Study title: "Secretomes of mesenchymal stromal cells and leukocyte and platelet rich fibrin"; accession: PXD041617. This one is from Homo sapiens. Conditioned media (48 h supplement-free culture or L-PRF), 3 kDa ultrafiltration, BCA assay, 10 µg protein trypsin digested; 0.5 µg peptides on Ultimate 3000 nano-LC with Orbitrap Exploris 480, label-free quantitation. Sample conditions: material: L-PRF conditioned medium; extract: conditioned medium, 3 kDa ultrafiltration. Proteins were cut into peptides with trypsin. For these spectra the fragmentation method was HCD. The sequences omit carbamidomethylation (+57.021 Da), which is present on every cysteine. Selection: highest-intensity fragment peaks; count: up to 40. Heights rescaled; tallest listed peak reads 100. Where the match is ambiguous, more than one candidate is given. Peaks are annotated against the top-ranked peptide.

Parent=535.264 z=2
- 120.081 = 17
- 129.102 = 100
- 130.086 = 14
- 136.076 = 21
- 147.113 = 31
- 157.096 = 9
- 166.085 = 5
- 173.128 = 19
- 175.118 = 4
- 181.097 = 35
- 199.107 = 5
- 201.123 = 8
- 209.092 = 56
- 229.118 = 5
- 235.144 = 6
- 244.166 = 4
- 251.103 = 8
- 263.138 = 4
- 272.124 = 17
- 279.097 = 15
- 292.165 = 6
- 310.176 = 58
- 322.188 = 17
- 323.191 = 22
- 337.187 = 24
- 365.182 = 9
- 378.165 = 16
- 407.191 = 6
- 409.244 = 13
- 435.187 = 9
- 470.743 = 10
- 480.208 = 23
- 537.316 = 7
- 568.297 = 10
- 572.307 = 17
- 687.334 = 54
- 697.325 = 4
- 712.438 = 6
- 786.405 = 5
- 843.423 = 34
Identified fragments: y1 at 147.113, y2 at 310.176, y3 at 409.244, y4 at 572.307, y5 at 687.334, y6 at 786.405, y7 at 843.423, y8²⁺ at 470.743, y1-H2O at 129.102, y1-NH3 at 130.086, y2-H2O at 292.165, b2-H2O at 209.092, b4-H2O at 365.182, b5-H2O at 480.208, a2 at 199.107, int(GV) at 157.096, int(YV-CO) at 235.144, int(DY-CO) at 251.103, int(YV) at 263.138, int(GVD) at 272.124, int(DY) at 279.097, int(VDY) at 378.165, int(GVDY) at 435.187, imm(Y) at 136.076
Best match: EPGVDYVYK, probability 99%
PTMs: none | Theoretical neutral mass: 1068.5128 Da | Share of listed intensity explained: 74% | Cleavages seen: 8 of 8 | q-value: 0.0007 | Cleavage: one end was not made by the enzyme | Stretches of unproven order: none